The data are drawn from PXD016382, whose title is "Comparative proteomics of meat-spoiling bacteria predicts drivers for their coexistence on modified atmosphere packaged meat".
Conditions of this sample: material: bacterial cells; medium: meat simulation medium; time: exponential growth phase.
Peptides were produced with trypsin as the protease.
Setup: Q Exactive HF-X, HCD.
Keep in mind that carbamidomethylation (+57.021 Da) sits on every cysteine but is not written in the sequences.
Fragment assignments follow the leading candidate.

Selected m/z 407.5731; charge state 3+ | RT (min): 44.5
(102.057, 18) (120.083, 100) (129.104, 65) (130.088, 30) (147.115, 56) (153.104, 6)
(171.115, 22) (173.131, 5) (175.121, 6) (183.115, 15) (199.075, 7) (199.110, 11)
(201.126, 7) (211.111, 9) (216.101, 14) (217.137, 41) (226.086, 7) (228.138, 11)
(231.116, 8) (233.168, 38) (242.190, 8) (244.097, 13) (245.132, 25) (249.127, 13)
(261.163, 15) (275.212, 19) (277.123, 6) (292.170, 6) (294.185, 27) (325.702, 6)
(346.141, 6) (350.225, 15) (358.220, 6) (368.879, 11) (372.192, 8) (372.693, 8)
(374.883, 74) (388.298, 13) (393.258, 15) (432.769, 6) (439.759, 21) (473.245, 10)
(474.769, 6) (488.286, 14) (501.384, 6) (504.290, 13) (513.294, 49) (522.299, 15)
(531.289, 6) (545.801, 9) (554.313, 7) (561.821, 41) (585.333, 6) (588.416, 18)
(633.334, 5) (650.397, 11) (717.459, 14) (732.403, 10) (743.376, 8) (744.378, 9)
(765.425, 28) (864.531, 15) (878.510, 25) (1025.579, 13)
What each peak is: y1 at 147.12, y2 at 275.21, y3 at 388.30, y4 at 501.38, y5 at 588.42, y6 at 717.46, y7 at 864.53, y7++ at 432.77, y9++ at 554.31, b2 at 228.14, y1-H2O at 129.10, y1-NH3 at 130.09, y6-H2O++ at 350.23, y8-H2O++ at 488.29, y9-NH3++ at 545.80, b2-NH3 at 211.11, imm(E) at 102.06, imm(F) at 120.08
Peptide call: LNEFESLIKK
P(correct): 99%
Molecular formula: C56H93N13O17
Calculated mass: 1219.6812 Da
Matched intensity: 37%
Bonds covered: 9 of 9
Protein: Oligopeptidase F (pepF, A0A5F0MEF8)
Location: 593-602
Neutral mass: 1219.697 Da
Order not shown by the fragments: none
Likely also present: TPFLDKEVFK/3 at m/z 408.57, with b2 at 199.11, y2 at 294.19, y3 at 393.26, y4 at 522.30, y5 at 650.40, y6 at 765.43, y7 at 878.51, y8 at 1025.58